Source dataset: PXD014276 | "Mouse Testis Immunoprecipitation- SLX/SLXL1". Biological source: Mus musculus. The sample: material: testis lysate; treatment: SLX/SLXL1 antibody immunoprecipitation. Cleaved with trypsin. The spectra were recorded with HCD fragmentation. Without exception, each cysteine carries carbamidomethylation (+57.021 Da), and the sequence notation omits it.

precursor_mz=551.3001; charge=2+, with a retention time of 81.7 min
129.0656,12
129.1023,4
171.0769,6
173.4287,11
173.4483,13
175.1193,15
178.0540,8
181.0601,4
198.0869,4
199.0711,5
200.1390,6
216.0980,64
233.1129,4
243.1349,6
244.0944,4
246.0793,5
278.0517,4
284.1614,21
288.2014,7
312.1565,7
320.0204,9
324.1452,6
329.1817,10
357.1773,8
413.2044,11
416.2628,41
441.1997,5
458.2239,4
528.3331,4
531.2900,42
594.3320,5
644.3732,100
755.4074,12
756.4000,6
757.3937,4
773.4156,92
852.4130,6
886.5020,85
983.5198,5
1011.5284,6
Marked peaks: {"y1": 175.1193, "b2-H2O": 198.0869, "b2-NH3": 199.0711, "b2": 216.0980, "int LE": 243.1349, "int DQ": 244.0944, "y2": 288.2014, "b3-NH3": 312.1565, "b3": 329.1817, "int NLE": 357.1773, "y3": 416.2628, "b4-NH3": 441.1997, "b4": 458.2239, "y4": 531.2900, "y5": 644.3732, "y6-H2O": 755.4074, "y6": 773.4156, "y7": 886.5020, "y8-NH3": 983.5198}
Rank 1: TNLEIDQLR
Conf.: confident, 99%
Molecular formula: C46H80N14O17
Bonds covered: 7 of 8
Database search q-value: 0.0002
Species: Mus musculus
Observed mass: 1100.586 Da